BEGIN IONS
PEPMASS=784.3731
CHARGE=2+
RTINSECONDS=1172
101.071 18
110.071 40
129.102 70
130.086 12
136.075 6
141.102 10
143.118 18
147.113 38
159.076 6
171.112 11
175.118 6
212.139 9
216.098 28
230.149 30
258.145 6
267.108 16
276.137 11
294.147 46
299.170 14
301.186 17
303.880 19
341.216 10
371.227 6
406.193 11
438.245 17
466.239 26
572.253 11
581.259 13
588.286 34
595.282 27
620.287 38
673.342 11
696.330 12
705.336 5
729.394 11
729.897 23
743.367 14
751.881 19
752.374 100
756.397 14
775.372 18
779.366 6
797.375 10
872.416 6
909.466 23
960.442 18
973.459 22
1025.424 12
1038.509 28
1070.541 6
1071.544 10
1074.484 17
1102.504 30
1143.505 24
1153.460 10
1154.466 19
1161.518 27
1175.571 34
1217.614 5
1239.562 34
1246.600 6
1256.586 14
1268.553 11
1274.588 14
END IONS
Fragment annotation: prec-CH4SO^2 at 752.374; y1-H2O at 129.102; y2 at 294.147; Imm-H at 110.071; y10^2 at 620.287; y1 at 147.113; y10-CH4SO^2 at 588.286; y10-CH4SO at 1175.571; y10 at 1239.562; y9 at 1102.504; y2-CH4SO at 230.149; b3 at 216.098; y9-CH4SO at 1038.509; b11 at 1161.518; b6 at 595.282; b5 at 466.239; b11-H2O at 1143.505; y8-CH4SO at 909.466; y8 at 973.459; prec-H2O^2 at 775.372; int. GI-CO at 143.118; b9 at 960.442; b10 at 1074.484; a5 at 438.245; int. HE at 267.108; b12-H2O at 1256.586; b12 at 1274.588; b11^2 at 581.259; b7 at 696.330; y1-NH3 at 130.086; y12-CH4SO^2 at 673.342; b11-H2O^2 at 572.253; y2-H2O at 276.137; int. GI at 171.112; b8 at 797.375; y7 at 872.416; b2 at 159.076; a12 at 1246.600; b8-H2O at 779.366; Imm-Y at 136.075; y12^2 at 705.336
Likeliest peptide: SAGIHETTYNSIM(ox)K (prob. 99%)
Monoisotopic mass: 1566.7348 Da
Precursor error: -2.0 ppm
Explained intensity: 77%
Backbone bonds with an ion: 12 of 13
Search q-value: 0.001
Termini: one end was not made by the enzyme
Order taken from the database: S1-A2

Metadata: In terms of species, the sample is from Homo sapiens. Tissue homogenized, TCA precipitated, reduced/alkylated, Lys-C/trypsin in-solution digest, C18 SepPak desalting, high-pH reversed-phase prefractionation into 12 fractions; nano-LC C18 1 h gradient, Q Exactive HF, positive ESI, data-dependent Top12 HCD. Sample details: material: right atrium biopsy; clinical group: mitral valve regurgitation; fraction: 2. Protease used: trypsin. MS/MS fragmentation: HCD.